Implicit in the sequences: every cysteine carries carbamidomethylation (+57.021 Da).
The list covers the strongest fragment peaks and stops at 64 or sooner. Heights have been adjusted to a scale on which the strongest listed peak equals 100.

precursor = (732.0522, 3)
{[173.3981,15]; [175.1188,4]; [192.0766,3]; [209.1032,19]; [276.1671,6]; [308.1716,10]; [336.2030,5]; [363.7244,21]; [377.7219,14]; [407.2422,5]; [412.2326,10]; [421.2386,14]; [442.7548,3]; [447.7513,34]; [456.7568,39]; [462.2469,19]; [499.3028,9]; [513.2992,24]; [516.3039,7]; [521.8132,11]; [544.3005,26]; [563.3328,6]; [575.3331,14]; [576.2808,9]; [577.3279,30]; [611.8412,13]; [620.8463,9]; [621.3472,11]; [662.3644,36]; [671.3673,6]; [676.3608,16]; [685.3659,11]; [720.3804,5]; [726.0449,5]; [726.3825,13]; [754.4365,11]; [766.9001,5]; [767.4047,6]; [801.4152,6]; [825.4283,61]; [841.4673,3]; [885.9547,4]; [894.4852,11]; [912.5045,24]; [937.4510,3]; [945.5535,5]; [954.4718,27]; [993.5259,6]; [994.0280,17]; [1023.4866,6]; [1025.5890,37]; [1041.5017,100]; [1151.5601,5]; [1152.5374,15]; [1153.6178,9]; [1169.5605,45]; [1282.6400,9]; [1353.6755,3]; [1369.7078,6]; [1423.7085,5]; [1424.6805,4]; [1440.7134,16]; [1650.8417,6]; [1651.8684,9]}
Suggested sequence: AHVVHPISALQSEYSLWTR
Reliability: confident
Monoisotopic mass: 2193.1331 Da; Precursor error: +0.8 ppm; Cleavages seen: 16 of 18; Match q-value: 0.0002; Source protein: General stress protein 69 (yhdN3, A0A0D8FR33); Protein positions: 164-182; Protein's organism: Ferrimicrobium acidiphilum; Measured neutral mass: 2193.135 Da; Order not fixed by the main ion series: A1-H2, P6-I7
Matched peaks:
m/z 175.1188: y1+
m/z 209.1032: b2+
m/z 276.1671: y2+
m/z 308.1716: b3+
m/z 336.2030: int HVV
m/z 377.7219: b7++
m/z 407.2422: b4+
m/z 412.2326: b8-H2O++
m/z 421.2386: b8++
m/z 447.7513: b9-H2O++
m/z 456.7568: b9++
m/z 462.2469: y3+
m/z 513.2992: b10++
m/z 516.3039: a5+
m/z 544.3005: b5+
m/z 575.3331: y4+
m/z 576.2808: y9-H2O++
m/z 577.3279: b11++
m/z 611.8412: b12-H2O++
m/z 620.8463: b12++
m/z 621.3472: b12++ iso1
m/z 662.3644: y5+
m/z 676.3608: b13-H2O++
m/z 685.3659: b13++
m/z 726.0449: parent-H2O+++
m/z 726.3825: parent-NH3+++
m/z 754.4365: b7+
m/z 766.9001: b14++
m/z 767.4047: b14++ iso1
m/z 801.4152: b15-H2O++
m/z 825.4283: y6+
m/z 841.4673: b8+
m/z 885.9547: y15-NH3++
m/z 894.4852: b9-H2O+
m/z 912.5045: b9+
m/z 937.4510: y7-NH3+
m/z 954.4718: y7+
m/z 993.5259: y17++
m/z 1023.4866: y8-H2O+
m/z 1025.5890: b10+
m/z 1041.5017: y8+
m/z 1151.5601: y9-H2O+
m/z 1152.5374: y9-NH3+
m/z 1169.5605: y9+
m/z 1282.6400: y10+
m/z 1353.6755: y11+
m/z 1440.7134: y12+
m/z 1650.8417: y14+

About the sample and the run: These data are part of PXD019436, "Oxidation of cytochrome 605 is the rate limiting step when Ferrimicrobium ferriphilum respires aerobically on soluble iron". Species of origin: Ferrimicrobium acidiphilum DSM 19497. The peptides come from proteins digested with trypsin. Precursors were fragmented using HCD; instrument: Orbitrap Fusion.